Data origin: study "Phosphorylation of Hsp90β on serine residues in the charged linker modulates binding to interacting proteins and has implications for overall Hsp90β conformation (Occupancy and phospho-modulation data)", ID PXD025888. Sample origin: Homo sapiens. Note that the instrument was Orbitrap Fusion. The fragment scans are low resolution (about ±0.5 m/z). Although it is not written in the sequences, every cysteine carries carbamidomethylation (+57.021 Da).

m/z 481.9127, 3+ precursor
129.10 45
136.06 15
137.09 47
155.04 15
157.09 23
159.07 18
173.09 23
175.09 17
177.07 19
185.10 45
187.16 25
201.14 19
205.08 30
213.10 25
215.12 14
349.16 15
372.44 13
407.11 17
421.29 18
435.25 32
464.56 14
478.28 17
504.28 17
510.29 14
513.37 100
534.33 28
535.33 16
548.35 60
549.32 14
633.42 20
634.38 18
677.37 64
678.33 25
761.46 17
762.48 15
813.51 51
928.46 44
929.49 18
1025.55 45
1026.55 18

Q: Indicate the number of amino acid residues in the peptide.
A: Residue count: 12.

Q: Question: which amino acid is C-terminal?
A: Arginine, i.e. R.

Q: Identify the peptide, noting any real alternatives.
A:
* FGVDPDK[+8.0142]ELSYR[+10.0083]	confident, 99%

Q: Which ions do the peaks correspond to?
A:
  185.10 y1
  435.25 y3
  548.35 y4
  677.37 y5
  813.51 y6
  407.11 y6²⁺
  928.46 y7
  1025.55 y8
  513.37 y8²⁺
  205.08 b2
  504.28 y8-H2O²⁺
  187.16 b2-H2O
  177.07 a2
  136.06 immonium Y
  549.32 y4 iso1
  678.33 y5 iso1
  929.49 y7 iso1
  1026.55 y8 iso1

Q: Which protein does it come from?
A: Cyclin-T1 (CCNT1, O60563), residues 27 to 38.

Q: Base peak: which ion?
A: m/z 513.37, ion y8²⁺, the last 8 residues (PDKELSYR), charge 2+.

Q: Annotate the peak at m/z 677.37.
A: The identity of the m/z 677.37 peak is y5: the last 5 residues (ELSYR), charge 1+.